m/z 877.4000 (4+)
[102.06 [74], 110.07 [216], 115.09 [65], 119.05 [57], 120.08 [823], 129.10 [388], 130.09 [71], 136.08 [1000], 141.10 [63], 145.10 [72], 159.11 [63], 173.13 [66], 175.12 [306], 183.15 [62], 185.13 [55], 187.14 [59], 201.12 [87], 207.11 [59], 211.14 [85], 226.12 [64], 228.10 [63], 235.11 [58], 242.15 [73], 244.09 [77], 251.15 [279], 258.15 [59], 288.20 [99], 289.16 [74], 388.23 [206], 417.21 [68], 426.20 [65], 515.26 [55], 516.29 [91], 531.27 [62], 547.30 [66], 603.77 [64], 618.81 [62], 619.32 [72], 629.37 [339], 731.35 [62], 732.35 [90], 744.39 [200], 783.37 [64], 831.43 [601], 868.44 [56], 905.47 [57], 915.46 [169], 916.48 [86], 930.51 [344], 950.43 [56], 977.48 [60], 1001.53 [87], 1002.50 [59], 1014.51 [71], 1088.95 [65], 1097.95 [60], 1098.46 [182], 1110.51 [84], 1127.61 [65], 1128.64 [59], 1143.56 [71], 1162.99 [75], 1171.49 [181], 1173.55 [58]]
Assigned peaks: y1 +R at 175.12, y3 +GG at 289.16, y4 +V at 388.23, y5 +Q at 516.29, y6 +L at 629.37, y7 +D at 744.39, y8 +S at 831.43, y9 +V at 930.51, y10 +A at 1001.53, y21³⁺ at 783.37, b2 +LH at 251.15, b19²⁺ at 1097.95, b20²⁺ +F at 1171.49, b19-H2O²⁺ at 1088.95, b20-NH3²⁺ at 1162.99, internal-LA at 185.13, internal-YA-CO at 207.11, internal-YA at 235.11, internal-LQ at 242.15, internal-EN at 244.09, internal-AVS at 258.15, Imm-E at 102.06, Imm-H at 110.07, Imm-F at 120.08, Imm-Y at 136.08, b19²⁺ isotope at 1098.46
Peptide matches: {"LHTFGDENEDDSELARDSYFYAVSDLQVGGR isolated at M+1": 0.90}
PTMs: none; Chemical formula: C151H221N41O56; Calculated monoisotopic mass: 3504.5706 Da; Bond coverage: 13 of 30; Protein: Netrin-1 (NTN1, O95631); Protein positions: 254-284; Precursor neutral mass: 3505.571 Da (M+1 peak); Order not shown by the fragments: L1-H2, T3-D10, D11-Y19

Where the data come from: The sample comes from Homo sapiens. Conditions of this sample: material: fibroblast cells; treatment: interleukin 1-beta; extract: nuclear protein fraction; method: data-dependent LC-MS/MS, Q Exactive, label-free. Proteolysis: trypsin. The fragmentation method was HCD.